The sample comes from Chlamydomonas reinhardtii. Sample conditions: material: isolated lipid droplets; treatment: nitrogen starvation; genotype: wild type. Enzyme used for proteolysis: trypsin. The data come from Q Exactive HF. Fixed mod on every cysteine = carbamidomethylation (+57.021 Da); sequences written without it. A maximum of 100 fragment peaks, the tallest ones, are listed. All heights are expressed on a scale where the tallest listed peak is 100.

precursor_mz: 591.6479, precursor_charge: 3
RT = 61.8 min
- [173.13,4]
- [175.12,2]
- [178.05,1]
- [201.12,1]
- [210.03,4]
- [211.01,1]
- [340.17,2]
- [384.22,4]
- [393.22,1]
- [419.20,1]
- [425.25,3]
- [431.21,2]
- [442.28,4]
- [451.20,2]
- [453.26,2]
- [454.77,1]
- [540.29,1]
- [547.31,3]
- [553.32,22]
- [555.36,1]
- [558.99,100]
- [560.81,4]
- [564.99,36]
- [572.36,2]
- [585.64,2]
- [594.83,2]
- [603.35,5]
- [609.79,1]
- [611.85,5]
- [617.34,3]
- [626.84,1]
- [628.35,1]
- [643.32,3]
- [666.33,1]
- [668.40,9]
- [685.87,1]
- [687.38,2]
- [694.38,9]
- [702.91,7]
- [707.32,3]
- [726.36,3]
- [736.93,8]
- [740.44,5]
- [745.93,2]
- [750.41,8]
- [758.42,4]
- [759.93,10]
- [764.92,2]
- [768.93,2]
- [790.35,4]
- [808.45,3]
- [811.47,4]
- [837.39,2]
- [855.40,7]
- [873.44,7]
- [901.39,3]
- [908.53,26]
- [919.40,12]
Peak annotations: {"y1 +R": 175.12, "y4 +PGL": 442.28, "y5 +L": 555.36, "y7 +AN": 740.44, "y8 +A": 811.47, "y9 +P": 908.53, "y9 2+": 454.77, "y12 2+ +SAR": 611.85, "y13 2+ +L": 668.40, "b11 2+": 609.79, "b12 2+ +L": 666.33, "y4-NH3": 425.25, "y12-NH3 2+": 603.35, "y14-H3PO4 2+": 702.91, "y15-H3PO4 2+": 759.93, "b3-H3PO4": 340.17, "b4-H3PO4": 453.26, "b5-H3PO4": 540.29, "b7-H3PO4 2+": 384.22, "b11-H3PO4 2+": 560.81, "b12-H3PO4 2+": 617.34, "b14-H3PO4 2+": 694.38, "precursor-H3PO4 3+": 558.99, "precursor-H2O 3+": 585.64, "internal LS-CO": 173.13, "internal LS": 201.12}
ID: RNS(+79.97)LSARPAANLPGLR
Conf.: 98%
Other contenders: n/a
PTMs: phosphorylation on S3; Precursor mass error: +0.7 ppm; Bonds covered: 8 of 15; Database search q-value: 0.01; Protein's organism: Chlamydomonas reinhardtii; Measured neutral mass: 1771.922 Da; Stretches of unproven order: R1-S3, S5-R7, A10-N11, P13-L15